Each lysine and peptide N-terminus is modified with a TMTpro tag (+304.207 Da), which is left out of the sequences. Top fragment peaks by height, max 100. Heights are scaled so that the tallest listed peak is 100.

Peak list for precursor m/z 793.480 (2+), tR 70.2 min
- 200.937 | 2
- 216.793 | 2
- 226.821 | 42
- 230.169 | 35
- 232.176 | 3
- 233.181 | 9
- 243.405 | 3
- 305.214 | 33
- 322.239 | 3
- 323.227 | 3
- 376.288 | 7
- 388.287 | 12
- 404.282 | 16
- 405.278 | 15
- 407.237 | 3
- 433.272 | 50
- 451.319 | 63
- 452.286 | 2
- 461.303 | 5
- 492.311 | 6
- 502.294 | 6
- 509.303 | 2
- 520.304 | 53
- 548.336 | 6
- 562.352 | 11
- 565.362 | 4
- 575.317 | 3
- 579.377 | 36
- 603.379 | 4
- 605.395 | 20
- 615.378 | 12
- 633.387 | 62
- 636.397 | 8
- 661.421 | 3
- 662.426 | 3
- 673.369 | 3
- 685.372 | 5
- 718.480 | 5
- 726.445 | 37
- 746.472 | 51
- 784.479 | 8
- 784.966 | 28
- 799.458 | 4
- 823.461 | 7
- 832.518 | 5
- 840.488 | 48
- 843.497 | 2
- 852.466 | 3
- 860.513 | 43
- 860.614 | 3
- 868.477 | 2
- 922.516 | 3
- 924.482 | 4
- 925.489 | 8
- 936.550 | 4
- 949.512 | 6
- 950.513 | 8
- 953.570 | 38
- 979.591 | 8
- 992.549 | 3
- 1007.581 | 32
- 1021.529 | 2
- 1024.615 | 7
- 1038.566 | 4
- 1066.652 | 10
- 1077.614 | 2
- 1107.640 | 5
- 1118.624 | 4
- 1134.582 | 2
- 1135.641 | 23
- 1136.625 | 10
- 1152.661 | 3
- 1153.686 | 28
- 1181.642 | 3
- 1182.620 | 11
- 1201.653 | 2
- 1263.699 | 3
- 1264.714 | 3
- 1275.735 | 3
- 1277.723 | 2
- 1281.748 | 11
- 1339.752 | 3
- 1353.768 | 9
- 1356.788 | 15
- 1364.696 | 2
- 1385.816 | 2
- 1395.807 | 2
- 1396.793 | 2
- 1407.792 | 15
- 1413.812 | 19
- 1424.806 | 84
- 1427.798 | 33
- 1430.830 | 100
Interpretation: QSILNFQK (confidence 99%)
Calculated mass: 1584.9485 Da
Share of listed intensity explained: 56%
Backbone bonds with an ion: 7 of 7
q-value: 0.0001
Protein match: Uncharacterized protein (Bd0635, Q6MQ49)
Location: 156-163
Neutral mass: 1584.945 Da
Peak annotations: {"intact tag": 305.214, "a1+": 405.278, "b1+": 433.272, "y1+": 451.319, "a2+": 492.311, "b2-H2O+": 502.294, "b2+": 520.304, "y2-NH3+": 562.352, "y2+": 579.377, "a3+": 605.395, "b3-H2O+": 615.378, "b3+": 633.387, "a4+": 718.480, "y3+": 726.445, "b4+": 746.472, "precursor-H2O++": 784.479, "precursor-NH3++": 784.966, "y4-NH3+": 823.461, "a5+": 832.518, "y4+": 840.488, "b5+": 860.513, "y5-NH3+": 936.550, "y5+": 953.570, "a6+": 979.591, "b6+": 1007.581, "y6+": 1066.652, "a7+": 1107.640, "b7-NH3+": 1118.624, "b7+": 1135.641, "y7+": 1153.686}

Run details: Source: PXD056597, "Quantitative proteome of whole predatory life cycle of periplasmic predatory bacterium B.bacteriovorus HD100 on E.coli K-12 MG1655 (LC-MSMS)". Derived from Bdellovibrio bacteriovorus HD100. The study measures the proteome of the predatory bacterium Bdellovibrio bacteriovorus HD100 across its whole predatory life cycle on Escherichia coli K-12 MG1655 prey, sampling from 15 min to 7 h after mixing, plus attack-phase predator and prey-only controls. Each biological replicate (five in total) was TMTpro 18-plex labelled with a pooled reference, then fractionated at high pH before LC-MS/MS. Cleaved with trypsin. Which instrument? Orbitrap Fusion Lumos.